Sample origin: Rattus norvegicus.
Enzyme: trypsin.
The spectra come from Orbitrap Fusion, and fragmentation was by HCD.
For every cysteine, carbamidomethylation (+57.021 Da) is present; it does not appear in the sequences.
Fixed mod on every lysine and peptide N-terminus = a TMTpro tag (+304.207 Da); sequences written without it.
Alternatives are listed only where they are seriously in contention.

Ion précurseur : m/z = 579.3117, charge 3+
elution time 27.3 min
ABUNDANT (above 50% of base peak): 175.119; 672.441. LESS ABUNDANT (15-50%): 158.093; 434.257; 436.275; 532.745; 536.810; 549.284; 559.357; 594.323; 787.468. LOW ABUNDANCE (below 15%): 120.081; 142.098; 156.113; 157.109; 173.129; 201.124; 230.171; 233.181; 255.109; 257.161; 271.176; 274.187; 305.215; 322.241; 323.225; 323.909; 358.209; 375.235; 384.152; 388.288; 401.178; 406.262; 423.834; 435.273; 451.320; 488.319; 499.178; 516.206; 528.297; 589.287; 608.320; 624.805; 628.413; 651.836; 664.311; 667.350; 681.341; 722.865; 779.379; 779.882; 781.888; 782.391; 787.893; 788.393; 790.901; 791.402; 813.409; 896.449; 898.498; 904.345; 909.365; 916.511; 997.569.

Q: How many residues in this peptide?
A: 12 residues long.

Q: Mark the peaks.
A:
| m/z | ion |
|---|---|
| 175.12 | y(1) +R |
| 274.19 | y(2) +V |
| 375.24 | y(3) +T |
| 488.32 | y(4) +L |
| 559.36 | y(5) +A |
| 672.44 | y(6) +I |
| 787.47 | y(7) +D |
| 916.51 | y(8) +E |
| 536.81 | y(9)^2+ +R |
| 594.32 | y(10)^2+ +D |
| 651.84 | y(11)^2+ +D |
| 434.26 | b(1) +E |
| 549.28 | b(2) +D |
| 664.31 | b(3) +D |
| 532.75 | b(6)^2+ +RED |
| 589.29 | b(7)^2+ +I |
| 624.81 | b(8)^2+ +A |
| 681.34 | b(9)^2+ +L |
| 157.11 | y(1)-18 |
| 158.09 | y(1)-17 |
| 257.16 | y(2)-17 |
| 358.21 | y(3)-17 |
| 271.18 | y(5)-18^2+ |
| 898.50 | y(8)-18 |
| 528.30 | y(9)-17^2+ |
| 722.87 | b(10)-18^2+ |
| 406.26 | a(1) |
| 173.13 | TV-28 internal |
| 201.12 | TV internal |
| 401.18 | DRE internal |
| 516.21 | DDRE internal |
| 305.22 | tag ion |

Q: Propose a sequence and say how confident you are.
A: EDDREDIALTVR - near certain

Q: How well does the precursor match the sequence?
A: Calc. m/z 579.3097, error +3.4 ppm.

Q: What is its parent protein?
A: Versican core protein (Vcan, D4A8Y6), residues 559 to 570.

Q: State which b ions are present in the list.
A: b1, b2, b3, b6, b7, b8 and b9.